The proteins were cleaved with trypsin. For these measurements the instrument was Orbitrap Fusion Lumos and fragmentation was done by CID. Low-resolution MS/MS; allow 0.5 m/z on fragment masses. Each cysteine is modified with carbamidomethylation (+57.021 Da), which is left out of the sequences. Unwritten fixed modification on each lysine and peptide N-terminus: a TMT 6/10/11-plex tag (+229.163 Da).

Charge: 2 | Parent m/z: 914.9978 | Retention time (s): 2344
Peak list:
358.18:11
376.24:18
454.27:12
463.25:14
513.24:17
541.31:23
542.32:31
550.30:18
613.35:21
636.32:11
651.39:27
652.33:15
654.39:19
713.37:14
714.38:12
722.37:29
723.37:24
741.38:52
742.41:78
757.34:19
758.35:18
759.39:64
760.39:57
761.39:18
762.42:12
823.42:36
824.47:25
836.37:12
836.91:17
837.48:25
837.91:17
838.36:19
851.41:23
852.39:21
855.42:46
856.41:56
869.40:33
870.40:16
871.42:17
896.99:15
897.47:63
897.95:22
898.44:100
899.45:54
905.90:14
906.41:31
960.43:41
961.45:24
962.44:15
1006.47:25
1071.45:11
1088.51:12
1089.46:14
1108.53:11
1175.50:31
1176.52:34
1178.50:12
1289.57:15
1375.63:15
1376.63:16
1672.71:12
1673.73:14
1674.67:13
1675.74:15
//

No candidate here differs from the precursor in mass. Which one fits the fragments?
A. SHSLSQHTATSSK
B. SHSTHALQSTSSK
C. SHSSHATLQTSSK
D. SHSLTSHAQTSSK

The answer is A, SHSLSQHTATSSK. b and y ions matched: 18 for A, 9 for B, 10 for C and 11 for D.

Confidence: 0.99
Peak assignments: 741.38: b5 | 960.43: y7 | 823.42: y6 | 869.40: b6 | 1175.50: y9 | 906.41: p-H2O^2+ | 722.37: y5 | 651.39: y4 | 1006.47: b7 | 824.47: y6 isotope | 961.45: y7 isotope | 541.31: b3 | 851.41: b6-H2O | 654.39: b4 | 757.34: y12^2+ | 376.24: y1 | 550.30: y3 | 513.24: a3 | 870.40: b6 isotope | 1376.63: y11 isotope | 1375.63: y11 | 1089.46: b8-H2O | 463.25: y2 | 713.37: a5 | 454.27: b2 | 1088.51: y8 | 1178.50: b9 | 636.32: b4-H2O | 358.18: y1-H2O